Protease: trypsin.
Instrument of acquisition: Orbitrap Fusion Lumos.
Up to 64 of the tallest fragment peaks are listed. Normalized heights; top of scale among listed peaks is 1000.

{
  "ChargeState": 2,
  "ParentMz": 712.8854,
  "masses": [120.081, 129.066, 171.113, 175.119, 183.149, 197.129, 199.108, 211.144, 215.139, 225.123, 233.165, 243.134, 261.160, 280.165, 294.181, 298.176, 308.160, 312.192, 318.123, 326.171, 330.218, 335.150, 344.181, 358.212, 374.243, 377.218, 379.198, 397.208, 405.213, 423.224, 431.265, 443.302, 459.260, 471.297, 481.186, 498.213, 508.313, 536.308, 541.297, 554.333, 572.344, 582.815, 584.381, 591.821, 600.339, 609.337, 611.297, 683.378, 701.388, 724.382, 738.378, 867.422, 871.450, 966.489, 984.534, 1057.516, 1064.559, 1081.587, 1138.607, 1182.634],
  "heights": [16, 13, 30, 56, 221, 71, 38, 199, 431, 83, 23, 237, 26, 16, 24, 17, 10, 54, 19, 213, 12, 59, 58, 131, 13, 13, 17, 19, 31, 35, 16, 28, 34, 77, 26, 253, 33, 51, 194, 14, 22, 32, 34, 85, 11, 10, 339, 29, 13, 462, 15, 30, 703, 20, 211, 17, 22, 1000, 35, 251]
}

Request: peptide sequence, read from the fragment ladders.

With m/z 712.8854 and charge 2+, the precursor has a neutral mass of 1423.756 Da.

Here is the y series, read from the C-terminus and starting from water plus a proton (19.018):
y1 175.119: +156.101 = R
y2 335.150: +160.031 = C(+57.02)
y3 498.213: +163.063 = Y
y4 611.297: +113.084 = L/I
y5 724.382: +113.085 = L/I
y6 871.450: +147.068 = F
y7 984.534: +113.084 = L/I
y8 1081.587: +97.053 = P
y9 1182.634: +101.047 = T
Subtract the last y ion from the whole peptide (MH+): 242.13 = maybe E + L/I, or K + N; order not shown

b ladder, starting at 1.007 for a proton, read from the N-terminus:
b2 243.134: +242.127 = maybe E + L/I, or K + N; order not shown
b3 344.181: +101.047 = T
b ion 701.388: +357.207 = residues left unassigned

Result: (242.127 Da)TPLFLLYC(cam)R, incomplete where a mass is shown. L = Leu or Ile.

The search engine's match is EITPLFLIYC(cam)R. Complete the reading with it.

The gap of 242.127 is EI, calculated 242.127.
The peptide's calculated mass is 1423.753 Da.

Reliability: very high
Identified fragments: 1081.587 (y8); 871.450 (y6); 724.382 (y5); 215.139 (a2); 611.297 (y4); 498.213 (y3); 1182.634 (y9); 243.134 (b2); 183.149 (internal PL-CO); 326.171 (b3-H2O); 984.534 (y7); 211.144 (internal PL); 541.297 (y8²⁺); 358.212 (internal PLF); 591.821 (y9²⁺); 225.123 (b2-H2O); 471.297 (internal PLFL); 335.150 (y2); 344.181 (b3); 175.119 (y1); 312.192 (internal ITP); 536.308 (b5-H2O); 199.108 (internal TP); 423.224 (b4-H2O); 584.381 (internal PLFLI); 459.260 (internal TPLF); 582.815 (y9-H2O²⁺); 171.113 (internal TP-CO); 683.378 (b6-H2O); 261.160 (internal LF); 481.186 (y3-NH3); 294.181 (internal ITP-H2O); 233.165 (internal LF-CO); 1064.559 (y8-NH3); 318.123 (y2-NH3); 120.081 (immonium F); 374.243 (internal LFL); 701.388 (b6)